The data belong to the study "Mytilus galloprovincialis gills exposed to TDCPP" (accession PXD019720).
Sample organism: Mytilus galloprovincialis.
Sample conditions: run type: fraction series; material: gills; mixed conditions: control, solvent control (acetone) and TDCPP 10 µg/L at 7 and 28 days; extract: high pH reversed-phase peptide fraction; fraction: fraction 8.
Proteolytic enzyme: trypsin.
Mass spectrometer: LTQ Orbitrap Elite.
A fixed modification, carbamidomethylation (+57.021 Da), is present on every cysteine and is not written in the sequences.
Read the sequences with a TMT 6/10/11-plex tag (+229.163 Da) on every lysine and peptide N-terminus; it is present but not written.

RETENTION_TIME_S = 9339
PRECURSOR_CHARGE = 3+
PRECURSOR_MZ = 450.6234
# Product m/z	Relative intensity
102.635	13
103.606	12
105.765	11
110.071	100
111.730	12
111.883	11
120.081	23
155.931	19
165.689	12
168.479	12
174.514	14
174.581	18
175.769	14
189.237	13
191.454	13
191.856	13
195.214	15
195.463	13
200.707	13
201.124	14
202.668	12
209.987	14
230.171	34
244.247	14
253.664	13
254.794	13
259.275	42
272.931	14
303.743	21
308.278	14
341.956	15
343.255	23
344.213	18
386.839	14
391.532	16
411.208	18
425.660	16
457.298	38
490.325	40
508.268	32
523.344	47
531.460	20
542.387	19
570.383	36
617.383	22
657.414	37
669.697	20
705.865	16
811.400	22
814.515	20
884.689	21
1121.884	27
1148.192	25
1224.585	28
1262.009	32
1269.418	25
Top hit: NLLSVAFK (95%)
Monoisotopic mass: 1348.8484 Da | Error: -0.0 ppm | Explained intensity: 22% | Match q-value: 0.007 | Measured neutral mass: 1348.848 Da | Residues whose order the peaks leave open: V5-A6, F7-K8
What each peak is:
523.344 → y2+ +FK
344.213 → b1+ +N
457.298 → b2+ +L
570.383 → b3+ +L
657.414 → b4+ +S
253.664 → y2-NH3++
542.387 → a3+
120.081 → F immonium
230.171 → cleaved tag